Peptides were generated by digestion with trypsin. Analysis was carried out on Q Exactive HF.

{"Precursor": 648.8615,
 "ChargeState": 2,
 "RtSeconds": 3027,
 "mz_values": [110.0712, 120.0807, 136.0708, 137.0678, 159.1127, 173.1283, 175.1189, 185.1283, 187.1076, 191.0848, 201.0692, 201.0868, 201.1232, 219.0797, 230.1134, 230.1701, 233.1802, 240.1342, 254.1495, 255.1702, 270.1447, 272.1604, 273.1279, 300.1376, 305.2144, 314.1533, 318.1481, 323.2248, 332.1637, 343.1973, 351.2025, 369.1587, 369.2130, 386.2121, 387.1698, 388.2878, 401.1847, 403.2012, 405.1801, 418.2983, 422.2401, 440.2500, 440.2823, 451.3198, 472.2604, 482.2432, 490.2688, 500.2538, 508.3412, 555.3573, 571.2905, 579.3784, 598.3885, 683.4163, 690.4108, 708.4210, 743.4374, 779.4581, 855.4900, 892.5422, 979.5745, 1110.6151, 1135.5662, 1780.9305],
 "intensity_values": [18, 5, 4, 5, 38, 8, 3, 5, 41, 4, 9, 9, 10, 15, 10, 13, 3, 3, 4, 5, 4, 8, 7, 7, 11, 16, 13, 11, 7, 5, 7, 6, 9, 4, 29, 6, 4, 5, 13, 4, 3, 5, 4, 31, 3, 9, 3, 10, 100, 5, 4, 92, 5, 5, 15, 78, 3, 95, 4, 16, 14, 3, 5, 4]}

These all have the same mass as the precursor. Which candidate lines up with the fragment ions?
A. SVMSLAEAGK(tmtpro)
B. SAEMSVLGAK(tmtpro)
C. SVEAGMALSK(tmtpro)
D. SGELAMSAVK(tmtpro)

Best fit: A

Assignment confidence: high
Peaks accounted for:
y1: 451.3198
y2: 508.3412
y3: 579.3784
y4: 708.4210
y5: 779.4581
y6: 892.5422
y7: 979.5745
y8: 1110.6151
b2: 187.1076
b3: 318.1481
b4: 405.1801
y4-H2O: 690.4108
b3-H2O: 300.1376
b4-H2O: 387.1698
b5-H2O: 500.2538
b6-H2O: 571.2905
a2: 159.1127
internal SL-CO: 173.1283
internal LA: 185.1283
internal MS-CO: 191.0848
internal MS-H2O: 201.0692
internal AE: 201.0868
internal SL: 201.1232
internal MS: 219.0797
internal SLA-H2O: 254.1495
internal SLA: 272.1604
internal MSL-H2O: 314.1533
internal MSL: 332.1637
internal MSLA: 403.2012
intact tag: 305.2144